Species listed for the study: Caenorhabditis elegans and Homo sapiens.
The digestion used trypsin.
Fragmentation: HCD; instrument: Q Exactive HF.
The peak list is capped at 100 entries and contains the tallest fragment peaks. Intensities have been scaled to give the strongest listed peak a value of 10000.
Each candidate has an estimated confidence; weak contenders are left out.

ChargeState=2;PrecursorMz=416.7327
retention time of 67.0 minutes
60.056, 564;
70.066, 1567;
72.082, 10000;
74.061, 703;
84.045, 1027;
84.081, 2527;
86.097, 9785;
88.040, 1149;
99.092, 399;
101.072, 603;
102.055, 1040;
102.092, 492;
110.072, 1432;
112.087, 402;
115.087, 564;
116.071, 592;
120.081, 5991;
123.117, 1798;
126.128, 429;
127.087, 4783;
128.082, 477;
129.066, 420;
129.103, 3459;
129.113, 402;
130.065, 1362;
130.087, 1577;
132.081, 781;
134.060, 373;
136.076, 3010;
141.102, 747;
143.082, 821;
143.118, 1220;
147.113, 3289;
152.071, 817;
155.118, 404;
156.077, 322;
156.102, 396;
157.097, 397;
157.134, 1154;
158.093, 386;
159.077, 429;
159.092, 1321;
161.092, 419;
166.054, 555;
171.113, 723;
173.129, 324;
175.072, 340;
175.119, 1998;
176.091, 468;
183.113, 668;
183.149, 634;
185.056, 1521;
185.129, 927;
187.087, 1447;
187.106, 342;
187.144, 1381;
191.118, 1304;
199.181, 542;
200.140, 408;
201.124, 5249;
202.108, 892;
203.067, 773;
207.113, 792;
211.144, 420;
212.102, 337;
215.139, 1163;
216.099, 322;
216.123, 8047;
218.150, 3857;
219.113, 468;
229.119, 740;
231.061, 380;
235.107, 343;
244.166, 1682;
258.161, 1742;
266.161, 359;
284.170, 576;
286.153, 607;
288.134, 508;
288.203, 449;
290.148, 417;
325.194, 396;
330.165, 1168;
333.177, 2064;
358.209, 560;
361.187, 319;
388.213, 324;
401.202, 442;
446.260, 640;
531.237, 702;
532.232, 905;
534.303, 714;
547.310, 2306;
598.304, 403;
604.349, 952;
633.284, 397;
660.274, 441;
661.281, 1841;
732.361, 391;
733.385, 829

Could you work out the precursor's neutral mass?
That works out to 831.451 Da: (m/z − 1.00728) × 2.

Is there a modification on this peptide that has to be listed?
Negative.

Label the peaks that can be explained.
ion	m/z
immonium V	72.08
immonium T	74.06
immonium K-NH3	84.08
immonium L/I	86.10
immonium D	88.04
y1-H2O	129.10
y1-NH3	130.09
y1	147.11
immonium W	159.09
y2-H2O	200.14
y2-NH3	201.12
y2	218.15
a2	258.16
b2	286.15
int. TID	330.17
y3	333.18
int. TIDA	401.20
y4	446.26
y5	547.31
y6	733.39

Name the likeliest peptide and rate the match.
VWTIDAK [99%]

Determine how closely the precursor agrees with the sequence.
The computed m/z is 416.7318; the error is therefore +2.2 ppm.

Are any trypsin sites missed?
None present.

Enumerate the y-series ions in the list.
y1, y2, y3, y4, y5 and y6.